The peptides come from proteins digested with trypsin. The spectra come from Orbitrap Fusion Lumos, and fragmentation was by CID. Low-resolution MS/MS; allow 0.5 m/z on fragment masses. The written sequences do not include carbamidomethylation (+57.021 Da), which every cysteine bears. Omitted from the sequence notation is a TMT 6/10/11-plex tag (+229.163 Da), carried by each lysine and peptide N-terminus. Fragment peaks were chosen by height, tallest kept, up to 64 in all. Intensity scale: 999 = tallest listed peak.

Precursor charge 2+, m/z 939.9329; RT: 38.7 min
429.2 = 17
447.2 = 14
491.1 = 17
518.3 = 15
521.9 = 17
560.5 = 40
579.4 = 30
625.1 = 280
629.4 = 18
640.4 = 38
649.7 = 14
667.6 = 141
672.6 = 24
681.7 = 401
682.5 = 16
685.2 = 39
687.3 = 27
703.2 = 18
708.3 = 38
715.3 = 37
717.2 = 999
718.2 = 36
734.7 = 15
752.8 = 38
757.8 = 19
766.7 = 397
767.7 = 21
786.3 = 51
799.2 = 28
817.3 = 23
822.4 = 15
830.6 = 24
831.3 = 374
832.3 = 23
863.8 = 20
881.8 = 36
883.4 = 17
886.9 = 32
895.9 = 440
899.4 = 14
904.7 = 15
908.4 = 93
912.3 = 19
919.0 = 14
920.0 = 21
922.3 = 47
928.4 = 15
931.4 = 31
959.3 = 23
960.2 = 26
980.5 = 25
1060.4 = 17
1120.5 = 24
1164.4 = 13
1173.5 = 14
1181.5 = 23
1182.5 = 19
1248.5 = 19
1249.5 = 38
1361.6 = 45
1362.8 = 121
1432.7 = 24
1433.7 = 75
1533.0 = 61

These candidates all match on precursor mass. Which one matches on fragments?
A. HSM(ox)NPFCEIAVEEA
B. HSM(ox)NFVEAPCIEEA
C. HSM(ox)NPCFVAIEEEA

Which one? A, HSM(ox)NPFCEIAVEEA. Matches among the b and y ions: 16 for A, 7 for B and 6 for C.

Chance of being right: 99%
Ions assigned: y4 447.2, y5 518.3, b8++ 625.1, b9++ 681.7, a4 687.3, b4 715.3, b10++ 717.2, b11++ 766.7, b12++ 831.3, b13++ 895.9, b6 959.3, b9 1361.6, b10 1432.7